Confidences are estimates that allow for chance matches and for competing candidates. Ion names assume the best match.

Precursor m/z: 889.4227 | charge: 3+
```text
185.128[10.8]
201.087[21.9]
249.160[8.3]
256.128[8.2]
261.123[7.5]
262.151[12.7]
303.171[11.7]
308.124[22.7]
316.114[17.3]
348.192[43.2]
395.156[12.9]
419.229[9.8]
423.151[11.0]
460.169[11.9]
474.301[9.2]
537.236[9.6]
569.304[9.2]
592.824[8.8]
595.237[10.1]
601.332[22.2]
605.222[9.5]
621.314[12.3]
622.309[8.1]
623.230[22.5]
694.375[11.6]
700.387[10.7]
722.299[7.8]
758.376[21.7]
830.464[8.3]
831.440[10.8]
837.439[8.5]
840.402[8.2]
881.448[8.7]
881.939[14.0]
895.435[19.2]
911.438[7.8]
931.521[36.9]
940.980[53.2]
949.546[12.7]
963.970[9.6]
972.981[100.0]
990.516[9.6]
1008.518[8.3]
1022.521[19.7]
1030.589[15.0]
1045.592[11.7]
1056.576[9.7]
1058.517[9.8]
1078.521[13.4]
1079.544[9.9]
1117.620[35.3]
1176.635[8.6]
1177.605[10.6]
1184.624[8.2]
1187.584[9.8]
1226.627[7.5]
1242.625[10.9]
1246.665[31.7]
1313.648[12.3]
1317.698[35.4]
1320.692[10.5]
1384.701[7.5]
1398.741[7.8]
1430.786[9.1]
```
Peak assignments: 621.314 y4+; 758.376 y5+ +H; 895.435 y6+ +H; 1008.518 y7+ +L; 1226.627 y9+ +FA; 1313.648 y10+ +S; 1384.701 y11+ +A; 972.981 y17++; 1022.521 y18++ +V; 201.087 b2+ +AE; 316.114 b3+ +D; 460.169 b5+ +SG; 623.230 b6+ +Y; 722.299 b7+ +V; 694.375 y5-CH4SO+; 831.440 y6-CH4SO+; 1320.692 y11-CH4SO+; 940.980 y17-CH4SO++; 963.970 y17-H2O++; 990.516 y18-CH4SO++; 605.222 b6-H2O+; 595.237 a6+; 256.128 int PAS; 308.124 int SGY; 419.229 int SFAL; 423.151 int DSGY
Candidate: AEDSGYVPASTGFASFALHHWM[+15.9949]LR
Reliability: 99%
Mods: oxidation on M22
Molecular formula: C121H172N32O35S
Precursor mass error: +3.0 ppm
Explained intensity: 47%
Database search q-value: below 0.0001
Source protein: Protein arginine N-methyltransferase domain-containing protein (MXAN_4412, Q1D440)
Residues whose order the peaks leave open: A1-E2, S4-G5, P8-F13, F16-A17, W21-R24

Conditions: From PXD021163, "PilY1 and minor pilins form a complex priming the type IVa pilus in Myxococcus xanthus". The sample derives from Myxococcus xanthus DK 1622. Experimental condition: strain: DK1622 derivative. Proteolytic enzyme: trypsin. For these measurements the instrument was Q Exactive.